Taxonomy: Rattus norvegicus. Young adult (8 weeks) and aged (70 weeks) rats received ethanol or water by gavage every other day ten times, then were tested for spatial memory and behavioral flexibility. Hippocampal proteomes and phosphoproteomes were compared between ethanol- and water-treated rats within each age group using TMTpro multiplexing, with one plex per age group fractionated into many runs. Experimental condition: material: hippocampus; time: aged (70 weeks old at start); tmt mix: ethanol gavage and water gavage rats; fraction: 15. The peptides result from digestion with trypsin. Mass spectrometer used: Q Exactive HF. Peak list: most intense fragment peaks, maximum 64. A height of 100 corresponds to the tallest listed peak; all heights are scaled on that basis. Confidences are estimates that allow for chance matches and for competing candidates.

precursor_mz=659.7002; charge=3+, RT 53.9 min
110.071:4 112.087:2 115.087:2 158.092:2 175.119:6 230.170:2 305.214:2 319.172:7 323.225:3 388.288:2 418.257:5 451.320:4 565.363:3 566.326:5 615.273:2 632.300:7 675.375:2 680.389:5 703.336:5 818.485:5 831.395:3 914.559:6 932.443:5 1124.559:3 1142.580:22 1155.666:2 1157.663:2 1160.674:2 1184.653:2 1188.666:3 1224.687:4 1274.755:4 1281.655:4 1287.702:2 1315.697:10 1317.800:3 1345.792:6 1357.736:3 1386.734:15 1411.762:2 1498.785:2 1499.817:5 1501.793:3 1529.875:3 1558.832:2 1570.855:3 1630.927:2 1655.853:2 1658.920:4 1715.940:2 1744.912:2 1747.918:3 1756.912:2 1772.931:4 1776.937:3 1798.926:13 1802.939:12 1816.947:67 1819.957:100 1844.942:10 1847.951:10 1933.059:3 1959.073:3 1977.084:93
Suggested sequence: [TMTpro]-NFLRPLTQAPSEGSR
Conf.: 99%
Alternatives: none
Mods: a TMTpro tag on the N-terminus; Calculated mass: 1976.0764 Da; Explained intensity: 40%; Bond coverage: 11 of 14; Neutral mass: 1976.079 Da; Residues the ladder does not order: L3-R4, P5-L6, P10-S11
Interpreted peaks: 1977.084 [precursor], 1142.580 [y11], 319.172 [y3], 632.300 [y6], 175.119 [y1], 1345.792 [b9], 914.559 [b5-H2O], 818.485 [b4-NH3], 418.257 [b4++], 932.443 [y9], 566.326 [b2], 703.336 [y7], 1274.755 [b8], 1658.920 [b12], 1281.655 [y12-NH3], 1317.800 [a9], 831.395 [y8], 1124.559 [y11-H2O], 1529.875 [b11], 1715.940 [b13], 615.273 [y6-NH3], 158.092 [y1-NH3], 112.087 [immonium R-NH3], 1558.832 [y14], 305.214 [tag ion], 1630.927 [a12], 1411.762 [y13]